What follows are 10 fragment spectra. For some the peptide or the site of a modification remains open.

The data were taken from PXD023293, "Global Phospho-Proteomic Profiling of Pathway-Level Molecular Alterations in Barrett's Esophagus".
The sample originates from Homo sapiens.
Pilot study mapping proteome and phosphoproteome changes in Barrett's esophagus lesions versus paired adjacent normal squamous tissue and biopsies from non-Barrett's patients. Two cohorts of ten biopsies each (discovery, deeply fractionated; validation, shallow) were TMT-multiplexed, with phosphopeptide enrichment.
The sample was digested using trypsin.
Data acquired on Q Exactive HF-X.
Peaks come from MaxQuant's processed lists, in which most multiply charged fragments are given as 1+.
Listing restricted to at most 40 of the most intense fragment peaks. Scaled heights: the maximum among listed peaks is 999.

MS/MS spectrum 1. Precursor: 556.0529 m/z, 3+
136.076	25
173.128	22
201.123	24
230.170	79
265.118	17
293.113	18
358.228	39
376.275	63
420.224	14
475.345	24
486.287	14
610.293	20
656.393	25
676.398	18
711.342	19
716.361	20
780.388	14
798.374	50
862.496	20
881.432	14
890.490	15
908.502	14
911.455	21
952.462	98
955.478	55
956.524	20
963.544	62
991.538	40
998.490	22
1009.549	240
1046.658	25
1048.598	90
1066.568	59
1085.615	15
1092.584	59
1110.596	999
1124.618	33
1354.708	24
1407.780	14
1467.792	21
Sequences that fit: no reliable match
Measured neutral mass: 1665.137 Da

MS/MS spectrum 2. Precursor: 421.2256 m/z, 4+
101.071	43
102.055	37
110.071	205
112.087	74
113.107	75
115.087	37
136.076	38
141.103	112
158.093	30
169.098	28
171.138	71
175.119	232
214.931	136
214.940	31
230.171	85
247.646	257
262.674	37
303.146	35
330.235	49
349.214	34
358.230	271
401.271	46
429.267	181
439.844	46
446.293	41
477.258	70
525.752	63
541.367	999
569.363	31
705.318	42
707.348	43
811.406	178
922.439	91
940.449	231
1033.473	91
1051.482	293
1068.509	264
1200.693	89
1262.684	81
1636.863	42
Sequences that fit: not identified
Measured neutral mass: 1680.873 Da

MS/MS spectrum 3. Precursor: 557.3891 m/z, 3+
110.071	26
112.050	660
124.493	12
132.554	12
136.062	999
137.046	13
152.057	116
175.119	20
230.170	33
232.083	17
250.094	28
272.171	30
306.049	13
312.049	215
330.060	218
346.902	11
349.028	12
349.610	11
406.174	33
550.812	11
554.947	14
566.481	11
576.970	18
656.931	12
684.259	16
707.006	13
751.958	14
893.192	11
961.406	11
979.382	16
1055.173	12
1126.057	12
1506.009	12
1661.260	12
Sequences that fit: not identified
Measured neutral mass: 1669.145 Da

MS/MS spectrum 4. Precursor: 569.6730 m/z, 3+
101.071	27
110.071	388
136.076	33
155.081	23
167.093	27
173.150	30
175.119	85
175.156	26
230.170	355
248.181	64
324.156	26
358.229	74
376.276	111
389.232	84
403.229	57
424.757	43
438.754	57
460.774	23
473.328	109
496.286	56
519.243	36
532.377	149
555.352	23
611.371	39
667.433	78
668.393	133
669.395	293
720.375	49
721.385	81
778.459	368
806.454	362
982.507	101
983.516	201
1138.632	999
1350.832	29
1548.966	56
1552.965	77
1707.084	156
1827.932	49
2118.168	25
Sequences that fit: {"[+229.1629]-VQPLVDM[+15.9949]FRK[+229.1629]": "low"}
Measured neutral mass: 1705.997 Da
Marked peaks: 376.276 (y1), 532.377 (y2), 667.433 (b4), 101.071 (Imm-Q), 230.170 (whole tag)

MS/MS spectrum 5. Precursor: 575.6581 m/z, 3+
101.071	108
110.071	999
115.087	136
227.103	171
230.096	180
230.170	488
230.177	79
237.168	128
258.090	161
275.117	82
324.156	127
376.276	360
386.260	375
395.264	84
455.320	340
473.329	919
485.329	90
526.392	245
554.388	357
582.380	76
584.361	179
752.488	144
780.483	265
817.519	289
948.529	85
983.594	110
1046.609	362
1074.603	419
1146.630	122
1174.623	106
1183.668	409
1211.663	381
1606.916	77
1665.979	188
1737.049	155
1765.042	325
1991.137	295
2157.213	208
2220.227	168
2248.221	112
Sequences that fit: no confident match
Measured neutral mass: 1723.952 Da

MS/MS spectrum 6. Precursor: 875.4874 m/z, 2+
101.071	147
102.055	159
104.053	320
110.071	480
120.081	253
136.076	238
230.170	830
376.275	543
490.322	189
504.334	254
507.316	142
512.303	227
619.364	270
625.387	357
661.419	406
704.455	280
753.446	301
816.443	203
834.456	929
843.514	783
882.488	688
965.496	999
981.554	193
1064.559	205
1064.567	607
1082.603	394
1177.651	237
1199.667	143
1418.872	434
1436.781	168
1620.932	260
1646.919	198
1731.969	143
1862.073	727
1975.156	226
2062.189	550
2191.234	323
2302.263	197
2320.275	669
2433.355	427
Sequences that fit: {"[+229.1629]-FLESEDDPVIK[+229.1629]": "very low"}
Measured neutral mass: 1748.960 Da
Marked peaks: 376.275 (y1), 490.322 (b2), 619.364 (b3), 102.055 (Imm-E), 120.081 (Imm-F), 230.170 (whole tag)

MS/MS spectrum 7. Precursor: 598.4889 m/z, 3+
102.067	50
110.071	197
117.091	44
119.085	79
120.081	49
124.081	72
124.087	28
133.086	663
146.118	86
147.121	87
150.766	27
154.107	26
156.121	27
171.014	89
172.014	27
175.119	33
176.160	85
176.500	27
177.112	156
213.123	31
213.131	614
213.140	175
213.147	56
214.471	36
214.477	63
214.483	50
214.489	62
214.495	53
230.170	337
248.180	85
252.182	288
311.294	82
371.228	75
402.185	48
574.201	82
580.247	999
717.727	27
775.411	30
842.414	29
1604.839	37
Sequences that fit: no peptide assigned
Measured neutral mass: 1792.445 Da

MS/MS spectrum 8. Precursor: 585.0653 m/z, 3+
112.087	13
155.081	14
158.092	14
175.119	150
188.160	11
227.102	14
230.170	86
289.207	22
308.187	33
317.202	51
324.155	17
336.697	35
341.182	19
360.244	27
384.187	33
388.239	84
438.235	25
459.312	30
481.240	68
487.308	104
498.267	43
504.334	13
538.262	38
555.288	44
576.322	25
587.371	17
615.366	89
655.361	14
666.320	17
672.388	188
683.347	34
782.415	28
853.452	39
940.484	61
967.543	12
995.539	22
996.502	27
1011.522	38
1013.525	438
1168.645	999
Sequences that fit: {"[+229.1629]-SAILIK[+229.1629]HK[+229.1629]R": "low"}
Measured neutral mass: 1752.174 Da
Marked peaks: 175.119 (y1), 317.202 (b1), 388.239 (b2), 158.092 (y1-17), 289.207 (a1), 360.244 (a2), 112.087 (Imm-R-17), 230.170 (whole tag)

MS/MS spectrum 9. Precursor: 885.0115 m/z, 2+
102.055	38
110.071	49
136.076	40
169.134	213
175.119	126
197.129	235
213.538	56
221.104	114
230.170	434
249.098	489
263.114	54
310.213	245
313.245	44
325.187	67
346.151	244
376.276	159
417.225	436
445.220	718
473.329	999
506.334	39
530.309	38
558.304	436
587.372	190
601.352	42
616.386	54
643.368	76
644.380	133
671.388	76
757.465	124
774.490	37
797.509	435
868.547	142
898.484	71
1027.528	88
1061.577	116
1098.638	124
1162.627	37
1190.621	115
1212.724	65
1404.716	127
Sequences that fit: {"[+229.1629]-SPRMVPDGINPK[+229.1629]": "low"}
Measured neutral mass: 1768.008 Da
Marked peaks: 376.276 (y1), 473.329 (y2), 587.372 (y3), 757.465 (y5), 325.187 (internal INP), 230.170 (whole tag)

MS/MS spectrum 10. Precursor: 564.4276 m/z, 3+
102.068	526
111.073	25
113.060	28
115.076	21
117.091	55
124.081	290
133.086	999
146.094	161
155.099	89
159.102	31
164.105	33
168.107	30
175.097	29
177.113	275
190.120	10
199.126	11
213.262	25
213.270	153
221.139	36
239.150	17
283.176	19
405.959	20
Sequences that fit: unidentified
Measured neutral mass: 1690.261 Da